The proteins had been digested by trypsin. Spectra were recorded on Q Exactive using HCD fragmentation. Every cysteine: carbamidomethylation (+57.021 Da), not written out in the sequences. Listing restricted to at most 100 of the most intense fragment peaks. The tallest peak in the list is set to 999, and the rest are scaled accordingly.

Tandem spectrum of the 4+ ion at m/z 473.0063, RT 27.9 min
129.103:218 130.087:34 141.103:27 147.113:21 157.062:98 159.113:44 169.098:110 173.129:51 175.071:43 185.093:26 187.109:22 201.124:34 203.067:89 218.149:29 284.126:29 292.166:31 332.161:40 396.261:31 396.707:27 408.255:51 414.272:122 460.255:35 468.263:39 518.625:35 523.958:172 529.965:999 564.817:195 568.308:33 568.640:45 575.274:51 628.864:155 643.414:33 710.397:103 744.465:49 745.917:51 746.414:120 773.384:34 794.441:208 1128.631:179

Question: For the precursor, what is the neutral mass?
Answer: It is 1887.996 Da, since (m/z − 1.00728) × 4 gives that value.

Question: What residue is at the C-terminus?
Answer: The residue is lysine (K).

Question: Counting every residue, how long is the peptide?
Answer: Length: 18 residues.

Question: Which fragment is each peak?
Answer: y1-H2O 129.10, y1-NH3 130.09, y1 147.11, y3^2 159.11, b2-H2O 169.10, int(SD-CO) 175.07, int(PS) 185.09, b2 187.11, y2-NH3 201.12, int(SD) 203.07, y2 218.15, b3-H2O 284.13, int(YK) 292.17, int(PAY) 332.16, y4-H2O 396.26, y8^2 408.26, y4 414.27, int(PAYK) 460.26, y15^3 529.97, y11^2 564.82, y16^3 568.31, y16^3+i 568.64, y12^2 628.86, y6 643.41, y13^2 710.40, y7 744.47, y14^2 745.92, y15^2 794.44, y11 1128.63

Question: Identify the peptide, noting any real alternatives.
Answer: VSDPAYKPSEATTKPVAK
Certainty: firm

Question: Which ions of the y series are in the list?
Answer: y1, y2, y3, y4, y6, y7, y8, y11, y12, y13, y14, y15 and y16.

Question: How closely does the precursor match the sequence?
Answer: Against the calculated m/z of 473.0058, the error is +1.0 ppm.

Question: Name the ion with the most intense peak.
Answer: For m/z 529.965, the assignment is y15^3: the last 15 residues (PAYKPSEATTKPVAK), charge 3+.